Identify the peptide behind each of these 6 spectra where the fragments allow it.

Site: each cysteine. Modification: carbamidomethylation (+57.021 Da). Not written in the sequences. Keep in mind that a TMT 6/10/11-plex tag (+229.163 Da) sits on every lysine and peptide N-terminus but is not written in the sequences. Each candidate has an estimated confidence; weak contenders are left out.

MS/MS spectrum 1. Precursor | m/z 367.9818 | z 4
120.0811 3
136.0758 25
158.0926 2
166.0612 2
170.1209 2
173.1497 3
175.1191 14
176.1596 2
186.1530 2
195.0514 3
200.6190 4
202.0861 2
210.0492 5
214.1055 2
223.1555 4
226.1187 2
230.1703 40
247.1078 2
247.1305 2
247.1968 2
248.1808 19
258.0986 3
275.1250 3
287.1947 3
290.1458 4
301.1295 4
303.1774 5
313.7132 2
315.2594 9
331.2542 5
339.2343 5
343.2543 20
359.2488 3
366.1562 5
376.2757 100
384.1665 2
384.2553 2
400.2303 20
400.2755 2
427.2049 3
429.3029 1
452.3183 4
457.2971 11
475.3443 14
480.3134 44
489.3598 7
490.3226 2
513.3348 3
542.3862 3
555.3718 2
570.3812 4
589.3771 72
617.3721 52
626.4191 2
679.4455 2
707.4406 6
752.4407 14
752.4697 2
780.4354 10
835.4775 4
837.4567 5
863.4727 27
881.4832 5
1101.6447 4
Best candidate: HLHYTLVK
Match confidence: probable
Cleavages seen: 6 of 7
What each peak is: 376.2757 is y1; 475.3443 is y2; 480.3134 is b2; 617.3721 is b3; 780.4354 is b4; 881.4832 is b5; 359.2488 is y1-NH3; 863.4727 is b5-H2O; 339.2343 is a1; 452.3183 is a2; 589.3771 is a3; 752.4407 is a4; 301.1295 is internal-HY; 136.0758 is imm(Y); 230.1703 is cleaved tag

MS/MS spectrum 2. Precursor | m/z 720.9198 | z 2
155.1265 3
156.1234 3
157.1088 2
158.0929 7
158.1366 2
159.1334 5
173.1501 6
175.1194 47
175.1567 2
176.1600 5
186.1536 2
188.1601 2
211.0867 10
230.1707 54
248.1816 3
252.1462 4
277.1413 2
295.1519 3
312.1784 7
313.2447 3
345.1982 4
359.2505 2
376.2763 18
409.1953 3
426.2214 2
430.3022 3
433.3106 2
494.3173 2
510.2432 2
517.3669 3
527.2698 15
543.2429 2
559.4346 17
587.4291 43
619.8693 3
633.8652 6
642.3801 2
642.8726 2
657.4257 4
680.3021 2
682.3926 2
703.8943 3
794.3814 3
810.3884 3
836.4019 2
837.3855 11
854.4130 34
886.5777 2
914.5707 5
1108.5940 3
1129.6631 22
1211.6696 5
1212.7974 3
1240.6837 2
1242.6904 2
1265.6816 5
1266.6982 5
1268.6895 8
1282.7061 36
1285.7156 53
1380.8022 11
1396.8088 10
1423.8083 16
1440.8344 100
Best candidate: KPTETNHR
Match confidence: probable
Cleavages seen: 5 of 7
What each peak is: 175.1194 is y1; 312.1784 is y2; 426.2214 is y3; 527.2698 is y4; 854.4130 is y7; 587.4291 is b1; 914.5707 is b4; 1129.6631 is b6; 633.8652 is b7++; 157.1088 is y1-H2O; 158.0929 is y1-NH3; 295.1519 is y2-NH3; 409.1953 is y3-NH3; 510.2432 is y4-NH3; 836.4019 is y7-H2O; 837.3855 is y7-NH3; 559.4346 is a1; 886.5777 is a4; 1440.8344 is precursor; 543.2429 is internal-PTETN; 680.3021 is internal-PTETNH; 230.1707 is cleaved tag

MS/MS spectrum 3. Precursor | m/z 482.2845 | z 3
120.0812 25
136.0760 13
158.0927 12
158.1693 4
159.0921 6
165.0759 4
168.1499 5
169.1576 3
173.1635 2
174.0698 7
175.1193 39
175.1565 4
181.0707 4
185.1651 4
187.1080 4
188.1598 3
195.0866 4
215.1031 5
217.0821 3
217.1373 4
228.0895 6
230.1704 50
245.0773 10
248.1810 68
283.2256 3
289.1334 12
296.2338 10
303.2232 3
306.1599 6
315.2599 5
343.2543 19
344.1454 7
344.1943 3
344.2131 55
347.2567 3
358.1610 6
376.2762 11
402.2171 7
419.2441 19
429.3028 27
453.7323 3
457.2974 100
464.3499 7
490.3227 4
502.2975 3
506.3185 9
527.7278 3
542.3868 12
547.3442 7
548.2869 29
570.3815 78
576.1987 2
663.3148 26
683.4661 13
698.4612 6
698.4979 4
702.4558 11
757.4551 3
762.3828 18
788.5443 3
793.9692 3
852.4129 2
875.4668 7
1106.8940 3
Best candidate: NLLIVDEIMR
Match confidence: possible
Could also be: NILLVDEIMR - possible
What each peak is under the best match: 175.1193 is y1; 306.1599 is y2; 419.2441 is y3; 548.2869 is y4; 663.3148 is y5; 762.3828 is y6; 875.4668 is y7; 344.2131 is b1; 457.2974 is b2; 570.3815 is b3; 683.4661 is b4; 158.0927 is y1-NH3; 289.1334 is y2-NH3; 402.2171 is y3-NH3; 429.3028 is a2; 542.3868 is a3; 187.1080 is internal-VD-CO; 215.1031 is internal-VD; 217.0821 is internal-DE-CO; 245.0773 is internal-DE; 344.1454 is internal-VDE; 358.1610 is internal-DEI; 230.1704 is cleaved tag

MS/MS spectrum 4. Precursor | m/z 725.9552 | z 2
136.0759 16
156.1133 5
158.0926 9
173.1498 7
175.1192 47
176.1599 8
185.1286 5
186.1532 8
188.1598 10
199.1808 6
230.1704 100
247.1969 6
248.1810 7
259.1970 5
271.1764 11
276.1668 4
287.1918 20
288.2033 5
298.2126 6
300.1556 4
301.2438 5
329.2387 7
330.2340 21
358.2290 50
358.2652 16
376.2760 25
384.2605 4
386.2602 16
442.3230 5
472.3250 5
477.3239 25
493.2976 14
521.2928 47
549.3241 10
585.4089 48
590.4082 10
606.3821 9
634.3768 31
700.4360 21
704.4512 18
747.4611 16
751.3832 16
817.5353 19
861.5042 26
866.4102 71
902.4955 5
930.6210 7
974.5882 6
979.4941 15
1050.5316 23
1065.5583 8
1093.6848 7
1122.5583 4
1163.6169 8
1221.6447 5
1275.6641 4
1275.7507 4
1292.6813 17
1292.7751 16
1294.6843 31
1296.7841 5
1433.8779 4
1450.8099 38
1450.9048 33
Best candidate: QYILNITK
Match confidence: confident
Cleavages seen: 7 of 7
What each peak is: 376.2760 is y1; 477.3239 is y2; 590.4082 is y3; 704.4512 is y4; 817.5353 is y5; 930.6210 is y6; 1093.6848 is y7; 358.2290 is b1; 521.2928 is b2; 634.3768 is b3; 747.4611 is b4; 861.5042 is b5; 974.5882 is b6; 358.2652 is y1-H2O; 330.2340 is a1; 493.2976 is a2; 606.3821 is a3; 1450.9048 is precursor; 136.0759 is imm(Y); 230.1704 is cleaved tag

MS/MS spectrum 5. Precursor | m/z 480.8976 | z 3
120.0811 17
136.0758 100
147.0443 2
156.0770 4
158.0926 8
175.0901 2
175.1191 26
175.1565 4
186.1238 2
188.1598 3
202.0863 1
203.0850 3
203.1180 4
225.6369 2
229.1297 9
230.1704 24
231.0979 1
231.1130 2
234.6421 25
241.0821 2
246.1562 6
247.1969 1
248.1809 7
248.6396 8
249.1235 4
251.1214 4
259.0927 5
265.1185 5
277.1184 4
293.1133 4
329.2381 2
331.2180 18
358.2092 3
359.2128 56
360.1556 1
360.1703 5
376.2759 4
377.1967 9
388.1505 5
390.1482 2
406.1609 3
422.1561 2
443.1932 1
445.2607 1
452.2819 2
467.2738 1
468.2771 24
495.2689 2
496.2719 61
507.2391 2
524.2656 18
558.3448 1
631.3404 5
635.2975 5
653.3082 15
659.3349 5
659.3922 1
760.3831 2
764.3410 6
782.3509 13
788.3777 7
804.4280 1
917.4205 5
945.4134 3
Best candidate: EHYEEFMAR
Match confidence: confident
Cleavages seen: 8 of 8
What each peak is: 175.1191 is y1; 246.1562 is y2; 377.1967 is y3; 524.2656 is y4; 653.3082 is y5; 782.3509 is y6; 945.4134 is y7; 359.2128 is b1; 496.2719 is b2; 248.6396 is b2++; 659.3349 is b3; 788.3777 is b4; 917.4205 is b5; 158.0926 is y1-NH3; 229.1297 is y2-NH3; 360.1703 is y3-NH3; 507.2391 is y4-NH3; 635.2975 is y5-H2O; 764.3410 is y6-H2O; 331.2180 is a1; 468.2771 is a2; 631.3404 is a3; 760.3831 is a4; 175.0901 is internal-MA-CO; 203.0850 is internal-MA; 231.0979 is internal-EE-CO; 241.0821 is internal-EE-H2O; 249.1235 is internal-EF-CO; 259.0927 is internal-EE; 265.1185 is internal-YE-CO; 277.1184 is internal-EF; 293.1133 is internal-YE; 388.1505 is internal-EEF-H2O; 406.1609 is internal-EEF; 422.1561 is internal-YEE; 120.0811 is imm(F); 136.0758 is imm(Y); 230.1704 is cleaved tag

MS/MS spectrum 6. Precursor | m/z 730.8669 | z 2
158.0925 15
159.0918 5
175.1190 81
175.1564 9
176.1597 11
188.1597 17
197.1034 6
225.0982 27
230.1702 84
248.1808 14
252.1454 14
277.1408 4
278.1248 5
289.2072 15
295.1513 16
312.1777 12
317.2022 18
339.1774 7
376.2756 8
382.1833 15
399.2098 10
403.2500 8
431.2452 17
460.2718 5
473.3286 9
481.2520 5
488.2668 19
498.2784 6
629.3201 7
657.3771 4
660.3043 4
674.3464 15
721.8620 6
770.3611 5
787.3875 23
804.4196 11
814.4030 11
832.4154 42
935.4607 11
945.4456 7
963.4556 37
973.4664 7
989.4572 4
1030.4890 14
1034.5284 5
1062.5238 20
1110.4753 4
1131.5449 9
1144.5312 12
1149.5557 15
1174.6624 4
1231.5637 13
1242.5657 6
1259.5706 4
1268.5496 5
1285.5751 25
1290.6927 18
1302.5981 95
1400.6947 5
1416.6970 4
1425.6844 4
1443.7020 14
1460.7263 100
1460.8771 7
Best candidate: SNGWGTMVSHR
Match confidence: confident
Cleavages seen: 9 of 10
What each peak is: 175.1190 is y1; 312.1777 is y2; 399.2098 is y3; 498.2784 is y4; 629.3201 is y5; 787.3875 is y7; 973.4664 is y8; 1030.4890 is y9; 1144.5312 is y10; 317.2022 is b1; 431.2452 is b2; 488.2668 is b3; 674.3464 is b4; 832.4154 is b6; 963.4556 is b7; 1062.5238 is b8; 1149.5557 is b9; 158.0925 is y1-NH3; 295.1513 is y2-NH3; 382.1833 is y3-NH3; 481.2520 is y4-NH3; 770.3611 is y7-NH3; 814.4030 is b6-H2O; 945.4456 is b7-H2O; 1131.5449 is b9-H2O; 289.2072 is a1; 403.2500 is a2; 460.2718 is a3; 804.4196 is a6; 935.4607 is a7; 1034.5284 is a8; 721.8620 is precursor-H2O++; 1460.7263 is precursor; 197.1034 is internal-SH-CO; 225.0982 is internal-SH; 159.0918 is imm(W); 230.1702 is cleaved tag

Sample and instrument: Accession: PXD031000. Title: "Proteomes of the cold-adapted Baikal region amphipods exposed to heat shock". The study compares the proteome response to acute heat shock in three amphipod species, two cold-adapted endemics and one widespread Holarctic species. Animals acclimated at 6 °C were exposed to 24.6 °C or kept at 6 °C for 24 h, with additional pre-exposure controls and a pooled reference, multiplexed by TMT 10-plex labelling. Conditions of this sample: organism: Eulimnogammarus verrucosus; material: whole body; mixed conditions: heat shock (24.6 °C, 24 h), control 6 °C before and after exposition, pooled reference. The protease here was trypsin. What were the spectra measured on? Q Exactive. Charge deconvolution was applied to those fragments whose charge was readable.